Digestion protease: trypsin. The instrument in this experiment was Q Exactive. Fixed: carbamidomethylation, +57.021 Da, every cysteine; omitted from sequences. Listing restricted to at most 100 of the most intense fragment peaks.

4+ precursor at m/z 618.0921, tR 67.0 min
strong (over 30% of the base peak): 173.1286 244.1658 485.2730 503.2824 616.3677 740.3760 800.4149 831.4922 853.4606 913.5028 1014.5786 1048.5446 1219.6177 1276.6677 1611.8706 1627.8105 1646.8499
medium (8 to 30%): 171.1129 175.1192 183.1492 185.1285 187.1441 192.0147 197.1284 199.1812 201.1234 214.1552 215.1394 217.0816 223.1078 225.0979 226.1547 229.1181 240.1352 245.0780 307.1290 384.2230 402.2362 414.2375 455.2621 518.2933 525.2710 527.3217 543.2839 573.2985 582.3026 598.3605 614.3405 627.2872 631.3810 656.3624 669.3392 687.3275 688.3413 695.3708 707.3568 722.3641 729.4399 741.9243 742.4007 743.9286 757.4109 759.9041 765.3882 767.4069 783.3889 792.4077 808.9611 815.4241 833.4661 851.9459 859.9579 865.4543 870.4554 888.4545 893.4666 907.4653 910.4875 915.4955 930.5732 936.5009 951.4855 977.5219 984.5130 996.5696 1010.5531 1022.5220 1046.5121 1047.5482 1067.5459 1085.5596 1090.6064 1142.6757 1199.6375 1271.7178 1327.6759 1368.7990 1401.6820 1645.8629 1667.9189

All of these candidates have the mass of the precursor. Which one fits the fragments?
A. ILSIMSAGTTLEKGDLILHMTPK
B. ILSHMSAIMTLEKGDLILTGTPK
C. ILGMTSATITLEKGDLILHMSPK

The answer is ILSHMSAIMTLEKGDLILTGTPK, option B. For the b and y ions, the match counts are 1 for A, 19 for B and 2 for C.

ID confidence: firm, 99%
Annotated peaks: 616.3677 -> y6 | 244.1658 -> y2 | 740.3760 -> b7 | 1627.8105 -> b15 | 503.2824 -> y5 | 853.4606 -> b8 | 1014.5786 -> y10 | 485.2730 -> y5-18 | 722.3641 -> b7-18 | 1327.6759 -> b12 | 1067.5459 -> b10-18 | 1142.6757 -> y11 | 384.2230 -> y4-18 | 199.1812 -> a2 | 582.3026 -> b5 | 984.5130 -> b9 | 226.1547 -> y2-18 | 598.3605 -> y6-18 | 729.4399 -> y7 | 1271.7178 -> y12 | 543.2839 -> b10^2 | 402.2362 -> y4 | 996.5696 -> y10-18 | 656.3624 -> b18^3 | 669.3392 -> b6 | 1085.5596 -> b10 | 808.9611 -> y15^2 | 414.2375 -> int(KGDL)